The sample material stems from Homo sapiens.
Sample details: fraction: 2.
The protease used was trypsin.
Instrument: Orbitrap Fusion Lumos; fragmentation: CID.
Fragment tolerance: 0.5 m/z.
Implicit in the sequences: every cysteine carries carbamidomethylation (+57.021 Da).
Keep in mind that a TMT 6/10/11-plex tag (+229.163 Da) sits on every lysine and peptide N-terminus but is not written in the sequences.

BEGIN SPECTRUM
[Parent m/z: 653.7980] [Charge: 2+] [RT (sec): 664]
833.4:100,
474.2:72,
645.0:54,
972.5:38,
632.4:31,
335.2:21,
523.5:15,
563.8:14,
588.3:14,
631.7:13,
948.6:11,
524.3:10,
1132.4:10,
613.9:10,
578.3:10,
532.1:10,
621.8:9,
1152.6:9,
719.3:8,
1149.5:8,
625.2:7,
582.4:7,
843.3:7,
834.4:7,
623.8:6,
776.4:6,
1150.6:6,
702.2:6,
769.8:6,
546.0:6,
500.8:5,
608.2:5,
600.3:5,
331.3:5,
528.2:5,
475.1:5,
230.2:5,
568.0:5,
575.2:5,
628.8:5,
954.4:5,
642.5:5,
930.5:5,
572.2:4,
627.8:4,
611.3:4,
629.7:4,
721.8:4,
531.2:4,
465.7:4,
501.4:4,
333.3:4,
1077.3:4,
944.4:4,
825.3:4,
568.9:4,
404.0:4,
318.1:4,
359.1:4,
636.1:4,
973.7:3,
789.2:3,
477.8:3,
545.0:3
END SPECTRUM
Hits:
#1 EDGGPGTECR [99%]
Elemental formula: C48[13C]4H84N15[15N]O21S; Calculated monoisotopic mass: 1305.5822 Da; Error: -0.6 ppm; Share of listed intensity explained: 57%; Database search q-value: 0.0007; Protein match: KICSTOR complex protein SZT2 (SZT2, Q5T011); Taxon: Homo sapiens; Observed mass: 1305.581 Da; Residues the ladder does not order: P5-T7
Peak labels: [(318.1, "y2-NH3"), (331.3, "a1"), (335.2, "y2"), (474.2, "b2"), (475.1, "b2 iso1"), (531.2, "b3"), (588.3, "b4"), (645.0, "precursor-H2O(2+)"), (719.3, "y6"), (776.4, "y7"), (825.3, "b7-H2O"), (833.4, "y8"), (834.4, "y8 iso1"), (843.3, "b7"), (930.5, "y9-H2O"), (948.6, "y9"), (954.4, "b8-H2O"), (972.5, "b8"), (973.7, "b8 iso1"), (1132.4, "b9")]